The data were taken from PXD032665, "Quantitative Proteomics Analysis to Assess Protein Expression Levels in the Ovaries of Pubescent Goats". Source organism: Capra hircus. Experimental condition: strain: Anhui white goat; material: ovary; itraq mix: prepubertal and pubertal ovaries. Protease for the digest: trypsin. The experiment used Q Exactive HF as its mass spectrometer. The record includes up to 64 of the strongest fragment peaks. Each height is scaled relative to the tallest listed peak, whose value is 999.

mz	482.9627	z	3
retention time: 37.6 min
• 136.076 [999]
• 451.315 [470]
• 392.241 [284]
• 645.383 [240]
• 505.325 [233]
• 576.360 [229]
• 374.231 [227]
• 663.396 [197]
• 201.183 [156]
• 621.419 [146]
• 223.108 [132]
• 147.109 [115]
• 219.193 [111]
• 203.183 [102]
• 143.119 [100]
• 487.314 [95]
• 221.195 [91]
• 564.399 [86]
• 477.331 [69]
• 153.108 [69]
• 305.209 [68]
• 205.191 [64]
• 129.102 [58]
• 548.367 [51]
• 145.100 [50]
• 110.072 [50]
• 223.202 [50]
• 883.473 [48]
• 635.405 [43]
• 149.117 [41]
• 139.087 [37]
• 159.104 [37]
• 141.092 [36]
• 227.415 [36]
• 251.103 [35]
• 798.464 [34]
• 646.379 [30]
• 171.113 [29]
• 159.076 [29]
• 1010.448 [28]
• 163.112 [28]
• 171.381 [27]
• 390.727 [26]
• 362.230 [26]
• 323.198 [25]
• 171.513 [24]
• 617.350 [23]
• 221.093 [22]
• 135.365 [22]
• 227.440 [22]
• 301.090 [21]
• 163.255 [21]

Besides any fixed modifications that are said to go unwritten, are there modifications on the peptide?
Yes: an iTRAQ 8-plex tag on the N-terminus and an iTRAQ 8-plex tag on K8.

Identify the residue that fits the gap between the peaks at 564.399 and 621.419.
Delta = 57.020; match: glycine (G) (residue mass 57.021).

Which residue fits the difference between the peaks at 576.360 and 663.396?
The gap amounts to 87.036; the matching residue is serine (S) at residue mass 87.032.

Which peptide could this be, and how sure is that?
(itraq8)-SLASYGLK(itraq8) - 99%

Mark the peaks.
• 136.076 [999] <imm(Y)>
• 451.315 [470] <y1>
• 392.241 [284] <b1>
• 645.383 [240] <b4-18>
• 505.325 [233] <b2>
• 576.360 [229] <b3>
• 374.231 [227] <unassigned>
• 663.396 [197] <b4>
• 201.183 [156] <unassigned>
• 621.419 [146] <y3>
• 223.108 [132] <internal-SY-28>
• 147.109 [115] <unassigned>
• 219.193 [111] <unassigned>
• 203.183 [102] <unassigned>
• 143.119 [100] <unassigned>
• 487.314 [95] <b2-18>
• 221.195 [91] <unassigned>
• 564.399 [86] <y2>
• 477.331 [69] <a2>
• 153.108 [69] <unassigned>
• 305.209 [68] <cleaved tag>
• 205.191 [64] <unassigned>
• 129.102 [58] <unassigned>
• 548.367 [51] <a3>
• 145.100 [50] <unassigned>
• 110.072 [50] <unassigned>
• 223.202 [50] <unassigned>
• 883.473 [48] <b6>
• 635.405 [43] <unassigned>
• 149.117 [41] <unassigned>
• 139.087 [37] <unassigned>
• 159.104 [37] <unassigned>
• 141.092 [36] <unassigned>
• 227.415 [36] <unassigned>
• 251.103 [35] <internal-SY>
• 798.464 [34] <unassigned>
• 646.379 [30] <unassigned>
• 171.113 [29] <internal-GL>
• 159.076 [29] <internal-AS>
• 1010.448 [28] <unassigned>
• 163.112 [28] <unassigned>
• 171.381 [27] <unassigned>
• 390.727 [26] <unassigned>
• 362.230 [26] <unassigned>
• 323.198 [25] <unassigned>
• 171.513 [24] <unassigned>
• 617.350 [23] <unassigned>
• 221.093 [22] <unassigned>
• 135.365 [22] <unassigned>
• 227.440 [22] <unassigned>
• 301.090 [21] <unassigned>
• 163.255 [21] <unassigned>

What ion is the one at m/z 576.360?
m/z 576.360 corresponds to b3, i.e. the first 3 residues (SLA), charge 1+.

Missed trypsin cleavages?
No, none.